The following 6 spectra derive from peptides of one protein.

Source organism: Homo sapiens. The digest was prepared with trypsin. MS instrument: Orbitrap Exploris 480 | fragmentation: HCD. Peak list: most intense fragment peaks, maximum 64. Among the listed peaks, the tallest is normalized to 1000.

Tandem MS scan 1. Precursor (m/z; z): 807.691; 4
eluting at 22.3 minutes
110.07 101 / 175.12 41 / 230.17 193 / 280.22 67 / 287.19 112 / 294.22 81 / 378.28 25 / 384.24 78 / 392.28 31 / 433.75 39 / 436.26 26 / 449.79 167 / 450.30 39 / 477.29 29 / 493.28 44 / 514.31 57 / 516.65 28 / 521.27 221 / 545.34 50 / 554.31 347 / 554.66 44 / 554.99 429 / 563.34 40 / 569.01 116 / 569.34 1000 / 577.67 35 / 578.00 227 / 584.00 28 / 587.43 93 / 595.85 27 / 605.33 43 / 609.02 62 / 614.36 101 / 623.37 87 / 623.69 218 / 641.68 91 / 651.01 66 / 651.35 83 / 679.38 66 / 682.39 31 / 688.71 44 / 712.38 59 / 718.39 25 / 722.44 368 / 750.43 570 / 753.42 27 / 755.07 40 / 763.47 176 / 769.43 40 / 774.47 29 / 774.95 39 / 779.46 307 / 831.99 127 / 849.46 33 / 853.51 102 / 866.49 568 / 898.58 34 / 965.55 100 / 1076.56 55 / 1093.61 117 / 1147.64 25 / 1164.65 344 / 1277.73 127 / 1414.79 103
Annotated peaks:
| m/z | ion |
|---|---|
| 175.12 | y1 |
| 545.34 | y5 |
| 682.39 | y6 |
| 769.43 | y7 |
| 866.49 | y8 |
| 433.75 | y8 2+ |
| 965.55 | y9 |
| 1093.61 | y10 |
| 1164.65 | y11 |
| 1277.73 | y12 |
| 1414.79 | y13 |
| 587.43 | b1 |
| 294.22 | b1 2+ |
| 392.28 | b3 2+ |
| 898.58 | b4 |
| 449.79 | b4 2+ |
| 514.31 | b5 2+ |
| 595.85 | b6 2+ |
| 774.47 | b7 2+ |
| 516.65 | b7 3+ |
| 831.99 | b8 2+ |
| 554.99 | b8 3+ |
| 605.33 | b9 3+ |
| 651.01 | b10 3+ |
| 688.71 | b11 3+ |
| 712.38 | b12 3+ |
| 755.07 | b13 3+ |
| 110.07 | imm H |
| 230.17 | intact tag |
Best hit: [TMT6plex]-K[TMT6plex]PVDEYK[TMT6plex]DC[Trioxidation]HLAQVPSHTVVAR (highly likely)

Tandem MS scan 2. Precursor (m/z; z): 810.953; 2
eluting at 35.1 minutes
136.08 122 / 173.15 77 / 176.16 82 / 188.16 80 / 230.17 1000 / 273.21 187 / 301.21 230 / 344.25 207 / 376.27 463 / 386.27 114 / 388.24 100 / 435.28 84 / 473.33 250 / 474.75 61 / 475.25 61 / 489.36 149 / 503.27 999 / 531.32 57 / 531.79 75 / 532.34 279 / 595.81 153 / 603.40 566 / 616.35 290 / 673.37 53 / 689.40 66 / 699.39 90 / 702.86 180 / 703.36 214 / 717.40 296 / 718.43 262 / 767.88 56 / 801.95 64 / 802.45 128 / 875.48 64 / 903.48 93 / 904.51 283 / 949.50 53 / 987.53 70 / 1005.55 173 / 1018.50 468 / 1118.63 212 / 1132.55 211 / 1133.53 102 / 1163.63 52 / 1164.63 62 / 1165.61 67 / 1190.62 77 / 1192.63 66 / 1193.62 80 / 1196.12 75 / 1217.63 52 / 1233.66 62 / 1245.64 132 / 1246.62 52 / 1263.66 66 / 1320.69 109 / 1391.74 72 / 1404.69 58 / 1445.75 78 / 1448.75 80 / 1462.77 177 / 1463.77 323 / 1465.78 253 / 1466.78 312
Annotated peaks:
| m/z | ion |
|---|---|
| 376.27 | y1 |
| 489.36 | y2 |
| 603.40 | y3 |
| 718.43 | y4 |
| 904.51 | y5 |
| 1005.55 | y6 |
| 1118.63 | y7 |
| 1233.66 | y8 |
| 1320.69 | y9 |
| 301.21 | b1 |
| 388.24 | b2 |
| 503.27 | b3 |
| 616.35 | b4 |
| 717.40 | b5 |
| 903.48 | b6 |
| 1018.50 | b7 |
| 1132.55 | b8 |
| 1245.64 | b9 |
| 699.39 | b5-H2O |
| 273.21 | a1 |
| 689.40 | a5 |
| 875.48 | a6 |
| 1217.63 | a9 |
| 801.95 | precursor-H2O 2+ |
| 802.45 | precursor-NH3 2+ |
| 230.17 | intact tag |
Best hit: [TMT6plex]-ASDLTWDNLK[TMT6plex] (almost certain)

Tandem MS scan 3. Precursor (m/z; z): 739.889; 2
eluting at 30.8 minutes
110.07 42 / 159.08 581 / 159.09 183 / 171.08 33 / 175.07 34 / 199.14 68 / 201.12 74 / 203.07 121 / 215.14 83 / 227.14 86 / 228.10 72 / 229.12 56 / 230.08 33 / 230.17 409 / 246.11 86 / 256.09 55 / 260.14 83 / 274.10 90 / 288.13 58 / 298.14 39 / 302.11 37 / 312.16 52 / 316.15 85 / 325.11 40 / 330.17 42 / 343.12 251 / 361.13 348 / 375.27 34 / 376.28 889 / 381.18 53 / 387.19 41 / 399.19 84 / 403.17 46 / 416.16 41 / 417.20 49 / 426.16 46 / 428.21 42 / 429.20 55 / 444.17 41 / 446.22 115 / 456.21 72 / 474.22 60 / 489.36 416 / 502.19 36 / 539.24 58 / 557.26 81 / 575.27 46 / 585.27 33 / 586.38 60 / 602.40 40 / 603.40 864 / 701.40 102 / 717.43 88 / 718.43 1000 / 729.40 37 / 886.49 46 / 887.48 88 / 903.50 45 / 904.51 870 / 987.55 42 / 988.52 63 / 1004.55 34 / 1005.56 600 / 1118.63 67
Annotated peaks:
| m/z | ion |
|---|---|
| 376.28 | y1 |
| 489.36 | y2 |
| 603.40 | y3 |
| 718.43 | y4 |
| 904.51 | y5 |
| 1005.56 | y6 |
| 1118.63 | y7 |
| 159.08 | b2 |
| 246.11 | b3 |
| 361.13 | b4 |
| 474.22 | b5 |
| 575.27 | b6 |
| 586.38 | y3-NH3 |
| 701.40 | y4-NH3 |
| 886.49 | y5-H2O |
| 887.48 | y5-NH3 |
| 987.55 | y6-H2O |
| 988.52 | y6-NH3 |
| 228.10 | b3-H2O |
| 343.12 | b4-H2O |
| 456.21 | b5-H2O |
| 557.26 | b6-H2O |
| 446.22 | a5 |
| 175.07 | internal SD-CO |
| 201.12 | internal DL-CO |
| 203.07 | internal SD |
| 215.14 | internal LT |
| 229.12 | internal DL |
| 230.08 | internal DN |
| 256.09 | internal ASD-H2O |
| 274.10 | internal ASD |
| 298.14 | internal SDL-H2O |
| 302.11 | internal WD |
| 312.16 | internal DLT-H2O |
| 316.15 | internal SDL |
| 330.17 | internal DLT |
| 387.19 | internal ASDL |
| 416.16 | internal WDN |
| 417.20 | internal SDLT |
| 159.09 | imm W |
| 230.17 | intact tag |
Best hit: SASDLTWDNLK[TMT6plex] (almost certain)

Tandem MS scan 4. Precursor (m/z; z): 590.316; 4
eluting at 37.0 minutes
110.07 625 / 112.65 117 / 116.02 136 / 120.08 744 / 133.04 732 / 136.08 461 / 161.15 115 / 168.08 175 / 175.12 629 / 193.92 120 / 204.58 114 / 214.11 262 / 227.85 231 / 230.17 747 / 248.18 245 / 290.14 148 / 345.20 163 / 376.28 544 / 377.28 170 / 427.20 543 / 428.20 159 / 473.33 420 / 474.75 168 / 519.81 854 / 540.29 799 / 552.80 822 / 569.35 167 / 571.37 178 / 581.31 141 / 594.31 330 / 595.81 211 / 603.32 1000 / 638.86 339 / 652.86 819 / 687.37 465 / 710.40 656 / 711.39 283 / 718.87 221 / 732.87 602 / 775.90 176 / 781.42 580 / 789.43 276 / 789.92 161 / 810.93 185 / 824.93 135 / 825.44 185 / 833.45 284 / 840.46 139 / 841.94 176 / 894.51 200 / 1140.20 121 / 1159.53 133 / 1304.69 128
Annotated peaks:
| m/z | ion |
|---|---|
| 175.12 | y1 |
| 290.14 | y2 |
| 427.20 | y3 |
| 214.11 | y3 2+ |
| 540.29 | y4 |
| 710.40 | y5 |
| 781.42 | y6 |
| 894.51 | y7 |
| 345.20 | b1 |
| 571.37 | b3 |
| 552.80 | b7 2+ |
| 603.32 | b8 2+ |
| 1304.69 | b9 |
| 652.86 | b9 2+ |
| 732.87 | b10 2+ |
| 824.93 | b12 2+ |
| 594.31 | b8-H2O 2+ |
| 110.07 | imm H |
| 120.08 | imm F |
| 133.04 | imm C(cam) |
| 230.17 | intact tag |
Best hit: [TMT6plex]-DLLFRDDTVC[Carbamidomethyl]LAK[Acetyl]LHDR (highly likely)

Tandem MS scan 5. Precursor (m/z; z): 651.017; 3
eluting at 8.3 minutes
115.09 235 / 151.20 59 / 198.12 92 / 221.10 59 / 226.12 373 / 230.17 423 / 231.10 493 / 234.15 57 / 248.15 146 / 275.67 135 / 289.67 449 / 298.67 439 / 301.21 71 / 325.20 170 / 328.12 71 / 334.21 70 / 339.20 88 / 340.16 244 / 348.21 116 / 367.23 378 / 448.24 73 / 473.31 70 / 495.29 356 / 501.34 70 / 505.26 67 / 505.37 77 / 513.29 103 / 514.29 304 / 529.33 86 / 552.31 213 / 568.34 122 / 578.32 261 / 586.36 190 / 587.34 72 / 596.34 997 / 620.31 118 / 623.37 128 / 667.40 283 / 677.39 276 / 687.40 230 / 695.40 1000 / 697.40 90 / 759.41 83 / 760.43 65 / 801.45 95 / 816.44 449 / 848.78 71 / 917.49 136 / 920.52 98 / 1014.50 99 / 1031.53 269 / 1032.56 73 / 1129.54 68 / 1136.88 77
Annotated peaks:
| m/z | ion |
|---|---|
| 231.10 | y2 |
| 759.41 | y5 |
| 816.44 | y6 |
| 917.49 | y7 |
| 1031.53 | y8 |
| 367.23 | b1 |
| 495.29 | b2 |
| 248.15 | b2 2+ |
| 596.34 | b3 |
| 298.67 | b3 2+ |
| 695.40 | b4 |
| 348.21 | b4 2+ |
| 920.52 | b6 |
| 328.12 | y3-NH3 |
| 1014.50 | y8-NH3 |
| 620.31 | y10-NH3 2+ |
| 578.32 | b3-H2O |
| 289.67 | b3-H2O 2+ |
| 677.39 | b4-H2O |
| 339.20 | b4-H2O 2+ |
| 568.34 | a3 |
| 667.40 | a4 |
| 198.12 | internal PQ-CO |
| 226.12 | internal PQ |
| 340.16 | internal PQN |
| 529.33 | internal GK[TMT6plex]N |
| 230.17 | intact tag |
Best hit: [TMT6plex]-HQTVPQNTGGK[TMT6plex]NPD (almost certain)

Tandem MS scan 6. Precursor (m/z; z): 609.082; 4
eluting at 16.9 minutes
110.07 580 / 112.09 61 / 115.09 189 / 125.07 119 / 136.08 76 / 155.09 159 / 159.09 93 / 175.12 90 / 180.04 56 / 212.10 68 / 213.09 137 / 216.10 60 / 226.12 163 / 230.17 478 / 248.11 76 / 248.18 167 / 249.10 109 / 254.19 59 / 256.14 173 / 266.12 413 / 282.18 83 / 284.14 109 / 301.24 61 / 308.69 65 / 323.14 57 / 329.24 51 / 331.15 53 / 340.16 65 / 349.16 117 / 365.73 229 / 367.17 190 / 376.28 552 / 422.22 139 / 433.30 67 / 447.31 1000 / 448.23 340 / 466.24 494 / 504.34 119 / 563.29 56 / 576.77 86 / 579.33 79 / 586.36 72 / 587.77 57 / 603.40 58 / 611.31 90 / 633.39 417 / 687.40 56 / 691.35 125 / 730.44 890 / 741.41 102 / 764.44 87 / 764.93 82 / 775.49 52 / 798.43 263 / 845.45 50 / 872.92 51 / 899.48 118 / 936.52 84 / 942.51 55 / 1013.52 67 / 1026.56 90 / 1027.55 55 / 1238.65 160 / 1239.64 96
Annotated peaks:
| m/z | ion |
|---|---|
| 376.28 | y1 |
| 447.31 | y2 |
| 633.39 | y3 |
| 730.44 | y4 |
| 365.73 | y4 2+ |
| 942.51 | y6 |
| 764.44 | y10 2+ |
| 266.12 | b2 |
| 367.17 | b3 |
| 466.24 | b4 |
| 563.29 | b5 |
| 691.35 | b6 |
| 308.69 | y3-NH3 2+ |
| 248.11 | b2-H2O |
| 249.10 | b2-NH3 |
| 349.16 | b3-H2O |
| 448.23 | b4-H2O |
| 212.10 | internal NP |
| 213.09 | internal PD |
| 216.10 | internal NT |
| 226.12 | internal PQ |
| 256.14 | internal PW-CO |
| 284.14 | internal PW |
| 340.16 | internal PQN |
| 110.07 | imm H |
| 159.09 | imm W |
| 230.17 | intact tag |
Best hit: HQTVPQNTGGK[TMT6plex]NPDPWAK[TMT6plex] (almost certain)

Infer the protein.
Serotransferrin (TF, P02787).

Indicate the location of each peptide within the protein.
KPVDEYKDCHLAQVPSHTVVAR (252-273), SASDLTWDNLK (454-464), ASDLTWDNLK (455-464), HQTVPQNTGGKNPD (554-567), HQTVPQNTGGKNPDPWAK (554-571), DLLFRDDTVCLAKLHDR (647-663).

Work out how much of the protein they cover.
Coverage: 68 of 698 residues, 10%.